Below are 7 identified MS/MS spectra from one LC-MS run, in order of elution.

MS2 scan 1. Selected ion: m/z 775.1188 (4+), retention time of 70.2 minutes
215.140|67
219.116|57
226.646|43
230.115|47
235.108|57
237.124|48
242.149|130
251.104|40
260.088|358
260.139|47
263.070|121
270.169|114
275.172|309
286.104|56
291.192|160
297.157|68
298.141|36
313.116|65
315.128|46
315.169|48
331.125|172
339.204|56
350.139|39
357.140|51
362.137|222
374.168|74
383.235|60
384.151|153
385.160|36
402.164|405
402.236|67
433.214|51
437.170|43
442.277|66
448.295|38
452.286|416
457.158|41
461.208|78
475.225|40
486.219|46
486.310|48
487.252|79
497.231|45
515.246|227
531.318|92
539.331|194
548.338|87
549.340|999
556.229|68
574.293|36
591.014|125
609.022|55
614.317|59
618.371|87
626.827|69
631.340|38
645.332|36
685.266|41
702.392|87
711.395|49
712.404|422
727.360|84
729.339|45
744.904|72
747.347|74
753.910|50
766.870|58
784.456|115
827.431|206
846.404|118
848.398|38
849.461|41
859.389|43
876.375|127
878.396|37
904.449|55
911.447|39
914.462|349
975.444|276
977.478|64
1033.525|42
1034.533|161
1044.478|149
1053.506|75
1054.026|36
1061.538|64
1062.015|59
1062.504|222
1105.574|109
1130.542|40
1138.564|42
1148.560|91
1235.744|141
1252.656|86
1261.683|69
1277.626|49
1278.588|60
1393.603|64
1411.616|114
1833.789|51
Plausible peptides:
#1 SGDAAIVDM[+15.9949]VPGK[+8.0142]PMC[+125.0477]VESFSDYPPLGR[+10.0083] (probable, 90%)
Fragment assignments:
y4^2: 226.646
SF internal: 235.108
y2: 242.149
b3: 260.088
DM[+15.9949] internal: 263.070
y5^2: 275.172
PGK[+8.0142] internal: 291.192
b4-H2O: 313.116
GDAA internal: 315.128
b4: 331.125
VDM[+15.9949] internal: 362.137
a5: 374.168
b5-H2O: 384.151
b5: 402.164
SFSD internal: 437.170
y4: 452.286
PMC[+125.0477] internal: 457.158
VDM[+15.9949]V internal: 461.208
IVDM[+15.9949] internal: 475.225
a6: 487.252
b6-H2O: 497.231
b6: 515.246
y5: 549.340
PMC[+125.0477]V internal: 556.229
b7: 614.317
PMC[+125.0477]VE internal: 685.266
y6: 712.404
b8: 729.339
PGK[+8.0142]PMC[+125.0477] internal: 747.347
y7: 827.431
y14-H2O^2: 859.389
b9: 876.375
b10-CH4SO: 911.447
y8: 914.462
b10: 975.444
y18-NH3^2: 1053.506
y9: 1061.538
y18^2: 1062.015
y10-H2O: 1130.542
y10: 1148.560

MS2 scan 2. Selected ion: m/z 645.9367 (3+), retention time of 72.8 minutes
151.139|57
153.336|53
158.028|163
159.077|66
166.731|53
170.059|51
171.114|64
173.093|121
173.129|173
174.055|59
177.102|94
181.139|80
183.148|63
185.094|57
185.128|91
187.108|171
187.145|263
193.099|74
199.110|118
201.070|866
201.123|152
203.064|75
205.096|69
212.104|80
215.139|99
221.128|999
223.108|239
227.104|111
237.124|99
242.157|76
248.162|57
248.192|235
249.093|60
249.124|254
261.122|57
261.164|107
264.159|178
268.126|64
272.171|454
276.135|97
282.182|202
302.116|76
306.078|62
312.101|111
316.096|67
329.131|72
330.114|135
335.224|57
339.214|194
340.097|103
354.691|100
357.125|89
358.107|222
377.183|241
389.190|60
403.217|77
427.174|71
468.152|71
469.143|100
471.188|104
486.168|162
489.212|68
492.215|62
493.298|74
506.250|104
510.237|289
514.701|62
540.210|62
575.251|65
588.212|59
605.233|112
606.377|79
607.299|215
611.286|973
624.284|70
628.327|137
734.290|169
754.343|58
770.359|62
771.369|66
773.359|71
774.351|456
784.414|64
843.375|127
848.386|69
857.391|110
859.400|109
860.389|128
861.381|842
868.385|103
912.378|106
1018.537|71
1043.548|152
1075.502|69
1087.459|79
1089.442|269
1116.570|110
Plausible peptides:
#1 TFQC[+125.0477]ELC[+125.0477]SYTC[+125.0477]PR[+10.0083] (probable, 90%)
Taxon: Homo sapiens
Fragment assignments:
y1: 185.128
a2: 221.128
b2: 249.124
y2: 282.182
b3: 377.183
QC[+125.0477]E internal: 486.168
y3: 510.237
b4-NH3: 588.212
y4: 611.286
b5: 734.290
y5: 774.351
y6-H2O: 843.375
y6: 861.381
y7: 1089.442

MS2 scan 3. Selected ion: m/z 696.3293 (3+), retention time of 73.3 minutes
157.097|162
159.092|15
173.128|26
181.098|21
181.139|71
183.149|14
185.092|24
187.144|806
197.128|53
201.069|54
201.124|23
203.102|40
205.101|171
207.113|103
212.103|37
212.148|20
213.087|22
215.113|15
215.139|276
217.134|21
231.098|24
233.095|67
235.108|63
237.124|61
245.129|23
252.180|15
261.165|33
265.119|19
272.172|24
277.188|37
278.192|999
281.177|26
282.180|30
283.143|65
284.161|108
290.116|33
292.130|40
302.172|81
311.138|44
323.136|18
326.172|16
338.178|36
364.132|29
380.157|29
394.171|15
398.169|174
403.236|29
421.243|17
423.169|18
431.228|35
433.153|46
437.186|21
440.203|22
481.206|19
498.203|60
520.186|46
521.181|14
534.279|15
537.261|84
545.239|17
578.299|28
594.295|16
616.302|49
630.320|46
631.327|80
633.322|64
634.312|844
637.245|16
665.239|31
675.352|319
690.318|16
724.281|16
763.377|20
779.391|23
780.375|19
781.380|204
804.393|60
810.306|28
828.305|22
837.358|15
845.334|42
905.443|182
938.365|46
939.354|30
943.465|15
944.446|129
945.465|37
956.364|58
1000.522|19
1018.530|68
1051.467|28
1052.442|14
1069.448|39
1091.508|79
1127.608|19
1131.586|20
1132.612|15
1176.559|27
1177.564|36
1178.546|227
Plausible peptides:
#1 TMGFC[+125.0477]YQILTEPNADPR[+6.0201] (probable, 90%)
Taxon: Homo sapiens
Fragment assignments:
y1: 181.139
a2: 205.101
b2: 233.095
y2-NH3: 261.165
y2: 278.192
b3: 290.116
y6^2: 338.178
PNAD internal: 398.169
GFC[+125.0477] internal: 433.153
b4: 437.186
C[+125.0477]YQ internal: 520.186
y5: 578.299
a5: 637.245
b5: 665.239
y6: 675.352
p-H2O^3: 690.318
y7: 804.393
b6: 828.305
y8: 905.443
b7: 956.364
y9-H2O: 1000.522
y9: 1018.530
b8: 1069.448

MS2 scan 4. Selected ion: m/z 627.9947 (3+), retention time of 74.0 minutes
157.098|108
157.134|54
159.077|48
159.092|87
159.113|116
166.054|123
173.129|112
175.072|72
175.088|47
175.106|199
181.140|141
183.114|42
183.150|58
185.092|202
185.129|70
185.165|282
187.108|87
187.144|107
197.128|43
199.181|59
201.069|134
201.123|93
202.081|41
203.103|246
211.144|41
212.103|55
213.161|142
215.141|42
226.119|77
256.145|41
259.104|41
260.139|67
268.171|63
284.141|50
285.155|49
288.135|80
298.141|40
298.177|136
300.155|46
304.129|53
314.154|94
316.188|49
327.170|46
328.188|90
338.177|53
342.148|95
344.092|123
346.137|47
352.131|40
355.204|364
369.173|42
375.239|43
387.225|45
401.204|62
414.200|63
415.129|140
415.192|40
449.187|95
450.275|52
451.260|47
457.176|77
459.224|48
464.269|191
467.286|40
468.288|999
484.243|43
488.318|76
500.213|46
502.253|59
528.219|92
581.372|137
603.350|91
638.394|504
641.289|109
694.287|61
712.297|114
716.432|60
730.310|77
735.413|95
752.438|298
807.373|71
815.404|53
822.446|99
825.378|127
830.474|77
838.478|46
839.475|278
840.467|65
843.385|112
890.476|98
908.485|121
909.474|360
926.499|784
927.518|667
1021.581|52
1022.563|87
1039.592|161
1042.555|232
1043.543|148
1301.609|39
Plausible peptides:
#1 TTLADC[+125.0477]LISSNGIISSR[+6.0201] (probable, 90%)
Taxon: Homo sapiens
Fragment assignments:
LA-CO internal: 157.134
IS-CO internal: 173.129
SS internal: 175.072
a2: 175.106
y1: 181.140
IS-H2O internal: 183.114
b2-H2O: 185.092
LA internal: 185.129
TL-CO internal: 187.144
TL-H2O internal: 197.128
IS internal: 201.123
SN internal: 202.081
b2: 203.103
TL internal: 215.141
SNG internal: 259.104
y2: 268.171
NGI internal: 285.155
b3-H2O: 298.177
LAD internal: 300.155
C[+125.0477]L-CO internal: 314.154
b3: 316.188
y3-NH3: 338.177
C[+125.0477]L internal: 342.148
DC[+125.0477] internal: 344.092
SSNG internal: 346.137
y3: 355.204
b4: 387.225
TLAD internal: 401.204
ADC[+125.0477] internal: 415.129
y4-H2O: 450.275
y4-NH3: 451.260
DC[+125.0477]L internal: 457.176
y4: 468.288
b5-H2O: 484.243
b5: 502.253
y5: 581.372
y6: 638.394
b6-H2O: 712.297
b6: 730.310
y7-NH3: 735.413
y7: 752.438
y8-NH3: 822.446
b7-H2O: 825.378
y8: 839.475
y9-H2O: 908.485
y9-NH3: 909.474
y9: 926.499
y10-H2O: 1021.581
y10-NH3: 1022.563
y10: 1039.592
b12: 1301.609

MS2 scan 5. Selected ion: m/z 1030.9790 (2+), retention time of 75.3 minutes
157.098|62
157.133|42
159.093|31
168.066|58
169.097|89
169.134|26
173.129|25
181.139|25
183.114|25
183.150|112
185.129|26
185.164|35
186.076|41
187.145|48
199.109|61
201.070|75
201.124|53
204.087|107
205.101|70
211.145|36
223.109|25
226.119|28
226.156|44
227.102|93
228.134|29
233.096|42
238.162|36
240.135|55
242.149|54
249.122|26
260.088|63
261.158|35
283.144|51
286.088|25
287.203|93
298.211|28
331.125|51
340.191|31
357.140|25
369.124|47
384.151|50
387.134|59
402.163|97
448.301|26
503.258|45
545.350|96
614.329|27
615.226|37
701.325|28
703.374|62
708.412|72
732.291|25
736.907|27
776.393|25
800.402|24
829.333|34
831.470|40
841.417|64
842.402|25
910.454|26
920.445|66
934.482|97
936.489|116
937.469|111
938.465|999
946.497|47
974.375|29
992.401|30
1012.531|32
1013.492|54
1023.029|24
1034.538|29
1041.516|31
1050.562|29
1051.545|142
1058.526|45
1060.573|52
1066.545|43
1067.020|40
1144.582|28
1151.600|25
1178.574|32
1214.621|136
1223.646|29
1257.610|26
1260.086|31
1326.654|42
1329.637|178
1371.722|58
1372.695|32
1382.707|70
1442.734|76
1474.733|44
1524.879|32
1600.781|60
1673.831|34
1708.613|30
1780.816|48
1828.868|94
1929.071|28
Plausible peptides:
#1 TMC[+125.0477]GTLDYLPPEMIEGR[+10.0083] (probable, 90%)
Fragment assignments:
y1: 185.129
a2: 205.101
b2: 233.096
y2: 242.149
C[+125.0477]GT-H2O internal: 369.124
C[+125.0477]GT internal: 387.134
b6: 732.291
b7-H2O: 829.333
y7: 841.417
y8-H2O: 920.445
y8: 938.465
b8-H2O: 992.401
y9-NH3: 1034.538
y9: 1051.545
y10: 1214.621
y11: 1329.637
y12: 1442.734
y14: 1600.781
y15: 1828.868

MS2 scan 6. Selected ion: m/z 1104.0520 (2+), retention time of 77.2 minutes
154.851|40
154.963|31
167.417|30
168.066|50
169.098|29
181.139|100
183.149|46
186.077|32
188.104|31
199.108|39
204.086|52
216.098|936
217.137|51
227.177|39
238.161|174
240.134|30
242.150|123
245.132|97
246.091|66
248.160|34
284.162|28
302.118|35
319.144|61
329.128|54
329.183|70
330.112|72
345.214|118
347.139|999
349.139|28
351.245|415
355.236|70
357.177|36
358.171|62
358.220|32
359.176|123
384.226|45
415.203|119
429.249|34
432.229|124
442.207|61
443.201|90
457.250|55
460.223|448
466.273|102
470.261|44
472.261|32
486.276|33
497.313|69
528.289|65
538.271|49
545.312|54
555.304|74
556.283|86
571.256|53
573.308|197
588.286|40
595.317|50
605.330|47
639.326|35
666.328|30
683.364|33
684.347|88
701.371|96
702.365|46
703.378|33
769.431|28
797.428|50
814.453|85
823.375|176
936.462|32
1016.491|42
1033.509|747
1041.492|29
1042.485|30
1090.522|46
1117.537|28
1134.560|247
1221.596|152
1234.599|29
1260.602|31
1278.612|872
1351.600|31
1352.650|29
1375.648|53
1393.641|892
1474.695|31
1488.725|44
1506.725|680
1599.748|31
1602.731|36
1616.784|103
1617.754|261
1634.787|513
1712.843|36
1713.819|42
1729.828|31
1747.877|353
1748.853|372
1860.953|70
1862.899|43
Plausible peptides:
#1 TNMLLQLDGSTPIC[+125.0477]EDIGR[+6.0201] (probable, 90%)
Taxon: Homo sapiens
Fragment assignments:
y1: 181.139
a2: 188.104
TP internal: 199.108
b2: 216.098
ML-CO internal: 217.137
LL internal: 227.177
y2: 238.161
LQ internal: 242.150
ML internal: 245.132
NM internal: 246.091
a3: 319.144
b3-H2O: 329.128
b3-NH3: 330.112
b3: 347.139
y3: 351.245
LLQ internal: 355.236
QLD internal: 357.177
MLL internal: 358.220
NML internal: 359.176
a4: 432.229
b4-NH3: 443.201
b4: 460.223
y4: 466.273
LQLD internal: 470.261
NMLL internal: 472.261
MLLQ internal: 486.276
a5: 545.312
b5-H2O: 555.304
b5-NH3: 556.283
b5: 573.308
y5: 595.317
b6-H2O: 683.364
b6-NH3: 684.347
b6: 701.371
b7-NH3: 797.428
b7: 814.453
y6: 823.375
y7: 936.462
y8-NH3: 1016.491
y8: 1033.509
y9-NH3: 1117.537
y9: 1134.560
y10: 1221.596
y11-H2O: 1260.602
y11: 1278.612
y12: 1393.641
y13-H2O: 1488.725
y13: 1506.725
y14-H2O: 1616.784
y14-NH3: 1617.754
y14: 1634.787
y15: 1747.877
y16: 1860.953

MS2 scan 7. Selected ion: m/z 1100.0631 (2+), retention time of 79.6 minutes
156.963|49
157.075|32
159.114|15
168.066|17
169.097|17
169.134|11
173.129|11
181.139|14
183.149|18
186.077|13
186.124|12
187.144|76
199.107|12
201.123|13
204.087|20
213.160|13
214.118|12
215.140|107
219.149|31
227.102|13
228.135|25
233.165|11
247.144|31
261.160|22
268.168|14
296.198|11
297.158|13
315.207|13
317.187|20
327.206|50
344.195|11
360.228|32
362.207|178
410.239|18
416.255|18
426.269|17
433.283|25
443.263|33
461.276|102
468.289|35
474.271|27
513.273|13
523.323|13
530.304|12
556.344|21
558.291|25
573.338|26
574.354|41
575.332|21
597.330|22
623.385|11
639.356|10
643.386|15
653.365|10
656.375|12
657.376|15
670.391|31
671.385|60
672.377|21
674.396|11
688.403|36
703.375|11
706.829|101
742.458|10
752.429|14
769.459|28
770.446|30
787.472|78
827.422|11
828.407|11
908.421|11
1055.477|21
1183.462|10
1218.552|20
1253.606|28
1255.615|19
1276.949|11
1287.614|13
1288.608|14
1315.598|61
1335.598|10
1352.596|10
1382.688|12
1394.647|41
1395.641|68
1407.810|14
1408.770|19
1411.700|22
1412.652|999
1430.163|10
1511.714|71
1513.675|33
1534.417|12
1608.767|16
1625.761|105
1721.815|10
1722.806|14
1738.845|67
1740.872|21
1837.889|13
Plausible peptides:
#1 TLFVLNVPPYC[+125.0477]TEESLSR[+6.0201] (probable, 90%)
Taxon: Homo sapiens
Fragment assignments:
SL-CO internal: 173.129
y1: 181.139
NV-CO internal: 186.124
a2: 187.144
SL internal: 201.123
VL internal: 213.160
NV internal: 214.118
b2: 215.140
FV-CO internal: 219.149
LN internal: 228.135
LF-CO internal: 233.165
FV internal: 247.144
LF internal: 261.160
y2: 268.168
VLN internal: 327.206
b3-H2O: 344.195
LFV internal: 360.228
b3: 362.207
VLNV internal: 426.269
a4: 433.283
b4-H2O: 443.263
b4: 461.276
y4: 468.289
FVLN internal: 474.271
b5-H2O: 556.344
b5: 574.354
y5: 597.330
b6-H2O: 670.391
b6-NH3: 671.385
b6: 688.403
y11^2: 706.829
b7-H2O: 769.459
b7-NH3: 770.446
b7: 787.472
y7: 827.422
y8: 1055.477
y9: 1218.552
y10: 1315.598
y11-H2O: 1394.647
y11-H2O M+1: 1395.641
y11: 1412.652
y12: 1511.714
y13: 1625.761
y14-NH3: 1721.815
y14-NH3 M+1: 1722.806
y14: 1738.845

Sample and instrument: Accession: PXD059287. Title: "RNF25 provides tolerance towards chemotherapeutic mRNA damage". The sample was taken from Homo sapiens. Sample conditions: strain: HAP1; material: cells; dose: 5 µM; time: 4 hours; extract: diGly (ubiquitin remnant) peptide enrichment. The proteins underwent trypsin digestion. Instrument = Q Exactive Plus; fragmentation = HCD.